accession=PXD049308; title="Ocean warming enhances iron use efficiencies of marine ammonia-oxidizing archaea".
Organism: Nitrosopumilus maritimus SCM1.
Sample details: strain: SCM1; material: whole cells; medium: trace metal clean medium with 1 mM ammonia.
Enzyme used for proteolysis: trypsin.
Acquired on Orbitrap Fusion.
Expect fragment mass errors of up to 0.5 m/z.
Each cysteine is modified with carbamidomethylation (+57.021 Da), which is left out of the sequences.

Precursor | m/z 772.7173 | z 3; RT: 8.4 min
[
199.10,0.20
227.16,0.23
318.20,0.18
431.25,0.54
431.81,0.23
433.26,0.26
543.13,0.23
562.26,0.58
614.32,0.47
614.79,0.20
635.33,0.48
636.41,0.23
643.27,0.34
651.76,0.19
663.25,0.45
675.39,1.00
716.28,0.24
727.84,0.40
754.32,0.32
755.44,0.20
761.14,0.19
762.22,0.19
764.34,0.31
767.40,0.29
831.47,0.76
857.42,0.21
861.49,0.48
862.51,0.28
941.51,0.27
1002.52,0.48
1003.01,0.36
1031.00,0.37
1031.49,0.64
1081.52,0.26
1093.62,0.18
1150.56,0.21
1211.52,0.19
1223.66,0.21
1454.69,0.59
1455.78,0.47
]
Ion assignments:
- 1031.49: y21²⁺
- 1002.52: y20²⁺
- 643.27: y6
- 764.34: b17-H2O²⁺
- 941.51: y9
- 1081.52: y22²⁺
- 1223.66: y12
- 857.42: b19-NH3²⁺ or b19-H2O²⁺
- 1150.56: b13
- 1093.62: b12
Rank 1: GPTGPSGEKGPQGPQGIQGPQGER
Estimated probability: 0.90
Calculated monoisotopic mass: 2315.1254 Da; Mass error: +2.0 ppm; Intensity explained: 22%; Species: Nitrosopumilus maritimus; Precursor neutral mass: 2315.130 Da; Residues the ladder does not order: G1-P2, P5-Q12, P14-Q15, G16-Q18, G19-R24